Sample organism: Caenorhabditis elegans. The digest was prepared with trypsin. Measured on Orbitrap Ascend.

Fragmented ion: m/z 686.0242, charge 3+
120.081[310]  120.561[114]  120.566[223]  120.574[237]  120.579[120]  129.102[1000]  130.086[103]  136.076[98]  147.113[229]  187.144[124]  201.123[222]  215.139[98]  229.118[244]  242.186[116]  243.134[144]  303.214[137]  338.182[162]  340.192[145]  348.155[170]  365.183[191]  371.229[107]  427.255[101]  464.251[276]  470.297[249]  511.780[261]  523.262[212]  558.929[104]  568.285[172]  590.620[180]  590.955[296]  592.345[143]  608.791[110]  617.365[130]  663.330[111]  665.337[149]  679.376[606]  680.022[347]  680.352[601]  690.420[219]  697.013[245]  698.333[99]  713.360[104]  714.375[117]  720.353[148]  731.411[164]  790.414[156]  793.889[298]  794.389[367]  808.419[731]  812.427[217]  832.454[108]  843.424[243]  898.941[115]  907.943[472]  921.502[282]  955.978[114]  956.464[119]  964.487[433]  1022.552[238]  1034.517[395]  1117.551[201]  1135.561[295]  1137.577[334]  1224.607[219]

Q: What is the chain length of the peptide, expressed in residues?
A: 17 amino acid residues.

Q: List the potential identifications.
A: KLEVFNTSDTLESKVW[+31.9898]K 0.90

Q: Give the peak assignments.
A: F immonium 120.081, y1-H2O 129.102, y1-NH3 130.086, y1 147.113, internal TL-CO 187.144, internal EV-CO 201.123, internal TL 215.139, internal EV 229.118, b2 242.186, internal LE 243.134, y5^2 340.192, y2-NH3 348.155, y2 365.183, b3 371.229, y3 464.251, b4 470.297, y8^2 511.780, b10^2 568.285, y4 592.345, b5 617.365, y11^2 663.330, y5 679.376, prec-H2O^3 680.022, prec-NH3^3 680.352, b6-NH3 714.375, y12^2 720.353, b6 731.411, y6-H2O 790.414, y13^2 793.889, y13^2 13C 794.389, y6 808.419, b7 832.454, y14^2 843.424, y15-H2O^2 898.941, y15^2 907.943, y7 921.502, y16-NH3^2 955.978, y16^2 964.487, y8 1022.552, b9 1034.517, b10-H2O 1117.551, b10 1135.561, y9 1137.577, y10 1224.607

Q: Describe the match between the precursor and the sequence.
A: The m/z calculates to 686.0248, so the error is -0.8 ppm.

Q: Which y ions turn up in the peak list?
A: y1, y2, y3, y4, y5, y6, y7, y8, y9, y10, y11, y12, y13, y14, y15 and y16.